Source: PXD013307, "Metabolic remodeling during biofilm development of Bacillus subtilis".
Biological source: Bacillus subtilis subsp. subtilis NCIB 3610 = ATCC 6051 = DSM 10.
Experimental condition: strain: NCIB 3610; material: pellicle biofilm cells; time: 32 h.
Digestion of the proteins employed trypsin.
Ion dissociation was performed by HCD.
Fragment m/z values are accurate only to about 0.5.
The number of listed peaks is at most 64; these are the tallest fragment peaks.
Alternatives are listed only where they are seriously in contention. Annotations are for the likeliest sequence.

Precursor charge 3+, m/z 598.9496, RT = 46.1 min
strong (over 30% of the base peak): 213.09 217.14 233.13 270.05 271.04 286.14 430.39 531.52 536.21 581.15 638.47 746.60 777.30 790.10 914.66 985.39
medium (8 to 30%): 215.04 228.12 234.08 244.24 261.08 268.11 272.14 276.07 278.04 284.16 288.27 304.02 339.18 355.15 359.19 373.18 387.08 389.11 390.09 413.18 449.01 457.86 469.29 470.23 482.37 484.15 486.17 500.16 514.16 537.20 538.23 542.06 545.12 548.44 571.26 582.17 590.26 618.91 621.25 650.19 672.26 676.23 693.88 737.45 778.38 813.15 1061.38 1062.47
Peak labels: y2 +IR 288.27; y3 +A 359.19; y4 +A 430.39; y6 +MD 676.23; y7 +T 777.30; y8 +H 914.66; y8^2+ 457.86; y9 +F 1061.38; y9^2+ 531.52; y11^2+ +TL 638.47; y12^3+ +E 469.29; y13^2+ +S 746.60; y14^2+ +S 790.10; b2 +DT 217.14; b3 +S 304.02; b6 +SET 621.25; b3-18 286.14; b4-18 373.18; a3 276.07; y7 13C 778.38; y9 13C 1062.47
Ranking: {"DTSSETLFHTMDAAIR": "almost certain"}
Formula: C75H119N21O28S
Theoretical neutral mass: 1793.8254 Da
Error: +0.9 ppm
Matched intensity: 42%
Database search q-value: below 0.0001
Source protein: Transcriptional regulatory protein YdfI (ydfI, P96686)
Precursor neutral mass: 1793.827 Da
Residues the ladder does not order: D1-T2, M11-D12, I15-R16